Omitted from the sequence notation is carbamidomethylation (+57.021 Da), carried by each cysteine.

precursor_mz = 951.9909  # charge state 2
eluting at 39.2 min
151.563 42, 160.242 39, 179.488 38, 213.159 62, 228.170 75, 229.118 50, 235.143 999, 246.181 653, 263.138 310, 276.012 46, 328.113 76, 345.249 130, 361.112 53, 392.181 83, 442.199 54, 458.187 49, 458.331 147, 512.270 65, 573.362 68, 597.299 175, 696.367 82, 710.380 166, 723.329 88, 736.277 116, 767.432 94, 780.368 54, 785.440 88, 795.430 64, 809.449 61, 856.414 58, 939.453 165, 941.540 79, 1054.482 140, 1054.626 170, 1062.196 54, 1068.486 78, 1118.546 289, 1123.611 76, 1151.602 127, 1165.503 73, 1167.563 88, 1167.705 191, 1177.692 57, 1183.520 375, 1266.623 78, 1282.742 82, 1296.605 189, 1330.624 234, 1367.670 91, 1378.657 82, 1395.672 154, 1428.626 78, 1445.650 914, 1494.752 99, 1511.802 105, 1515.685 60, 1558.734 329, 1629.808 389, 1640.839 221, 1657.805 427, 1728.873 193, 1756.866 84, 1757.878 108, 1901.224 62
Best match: YVEDNDIIRPDDLVVK (99%)
Chemical formula: C84H135N21O29
Error: -3.3 ppm
Share of listed intensity explained: 70%
Cleavages seen: 12 of 15
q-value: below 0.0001
Protein match: DNA helicase RecQ (Fjoh_0281, A5FNA4)
Species: Flavobacterium johnsoniae
Order taken from the database: Y1-V2, D4-N5, P10-D11
Labelled peaks:
246.181 → y2+
345.249 → y3+
458.331 → y4+
573.362 → y5+
785.440 → y7+
941.540 → y8+
1054.626 → y9+
1167.705 → y10+
1282.742 → y11+
1511.802 → y13+
1640.839 → y14+
263.138 → b2+
392.181 → b3+
736.277 → b6+
1118.546 → b9+
1330.624 → b11+
1445.650 → b12+
723.329 → b12++
1558.734 → b13+
1657.805 → b14+
1756.866 → b15+
228.170 → y2-H2O+
767.432 → y7-H2O+
1428.626 → b12-NH3+
235.143 → a2+
1629.808 → a14+
1728.873 → a15+
213.159 → int. LV
229.118 → int. VE
328.113 → int. PDD
458.187 → int. VEDN
1757.878 → b15+ M+1

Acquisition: Sample: Flavobacterium johnsoniae UW101. Sample details: strain: UW101; extract: SDS-PAGE gel bands, trypsin digest. Digested with trypsin. Data were collected on Orbitrap Fusion Lumos.